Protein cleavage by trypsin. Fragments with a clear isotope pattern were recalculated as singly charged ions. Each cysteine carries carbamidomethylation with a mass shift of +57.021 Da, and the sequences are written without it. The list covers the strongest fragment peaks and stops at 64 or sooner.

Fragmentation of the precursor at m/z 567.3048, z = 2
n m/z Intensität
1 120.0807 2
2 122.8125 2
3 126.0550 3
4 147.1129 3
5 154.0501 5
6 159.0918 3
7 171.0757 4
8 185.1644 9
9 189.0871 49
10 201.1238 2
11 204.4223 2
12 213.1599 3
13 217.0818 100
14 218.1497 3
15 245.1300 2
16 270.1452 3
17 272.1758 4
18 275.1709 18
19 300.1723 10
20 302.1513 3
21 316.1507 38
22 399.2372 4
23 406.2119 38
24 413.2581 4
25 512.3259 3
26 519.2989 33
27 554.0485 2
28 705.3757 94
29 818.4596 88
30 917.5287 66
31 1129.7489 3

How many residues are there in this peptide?
The peptide has 10 residues.

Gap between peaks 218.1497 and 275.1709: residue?
They sit 57.0212 apart, and that matches glycine (G) (residue mass 57.0215).

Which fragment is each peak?
147.1129 y1 +K, 218.1497 y2 +A, 275.1709 y3 +G, 406.2119 y4 +M, 519.2989 y5 +L, 705.3757 y6 +W, 818.4596 y7 +L, 917.5287 y8 +V, 217.0818 b2 +SE, 316.1507 b3 +V, 201.1238 y2-NH3, 189.0871 a2, 185.1644 int(VL-CO), 213.1599 int(VL), 245.1300 int(LM), 272.1758 int(LW-CO), 300.1723 int(LW), 302.1513 int(LMG), 399.2372 int(VLW), 413.2581 int(LWL), 512.3259 int(VLWL), 159.0918 Imm-W

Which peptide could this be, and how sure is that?
1. SEVLWLMGAK, firm